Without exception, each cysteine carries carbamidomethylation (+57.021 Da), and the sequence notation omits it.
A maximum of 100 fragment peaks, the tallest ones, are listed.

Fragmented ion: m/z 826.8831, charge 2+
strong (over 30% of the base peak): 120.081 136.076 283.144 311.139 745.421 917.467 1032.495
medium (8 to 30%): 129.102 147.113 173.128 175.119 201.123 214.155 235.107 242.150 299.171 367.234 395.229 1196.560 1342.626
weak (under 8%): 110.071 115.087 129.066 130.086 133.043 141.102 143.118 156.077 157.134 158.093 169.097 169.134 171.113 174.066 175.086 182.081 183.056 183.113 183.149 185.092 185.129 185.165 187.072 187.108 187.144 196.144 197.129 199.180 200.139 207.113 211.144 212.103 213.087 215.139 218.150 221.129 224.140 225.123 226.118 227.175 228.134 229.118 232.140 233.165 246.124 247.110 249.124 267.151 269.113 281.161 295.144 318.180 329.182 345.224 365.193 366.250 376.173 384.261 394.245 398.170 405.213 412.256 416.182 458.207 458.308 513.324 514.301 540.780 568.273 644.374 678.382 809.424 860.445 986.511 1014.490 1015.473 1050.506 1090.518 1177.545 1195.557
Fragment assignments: 120.081 (imm. F), 136.076 (imm. Y), 143.118 (internal LG-28), 158.093 (y1-17), 171.113 (internal LG), 175.119 (y1), 187.072 (internal GE), 199.180 (internal IL-28), 227.175 (internal IL), 232.140 (y2), 267.151 (internal FF-28), 283.144 (a2), 295.144 (internal FF), 311.139 (b2), 345.224 (y3), 458.207 (b3), 458.308 (y4), 644.374 (y6), 745.421 (y7), 860.445 (y8), 917.467 (y9), 1014.490 (y10-18), 1015.473 (y10-17), 1032.495 (y10), 1177.545 (y11-18), 1195.557 (y11), 1342.626 (y12)
Best hit: YFFYN(+0.98)GDTGEILGR, probability 99%
Mods: deamidation on N5
Elemental formula: C77H105N17O24
Precursor error: -0.1 ppm
Intensity explained: 64%
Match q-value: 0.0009
Protein: SFRICE_011454 (LOC118273245, A0A2H1V2Z3)
Residues: 28-41
Species: Spodoptera frugiperda

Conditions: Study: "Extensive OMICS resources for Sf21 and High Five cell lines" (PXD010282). Species in the dataset: Spodoptera frugiperda and Trichoplusia ni. Experimental condition: strain: Sf21; material: cells; extract: tryptic peptides, high pH reversed-phase prefractionated; method: MaxQuant Andromeda peak list, HCD FTMS. The sample was digested using trypsin. Fragment m/z values are singly charged equivalents where a charge could be assigned, and as recorded otherwise.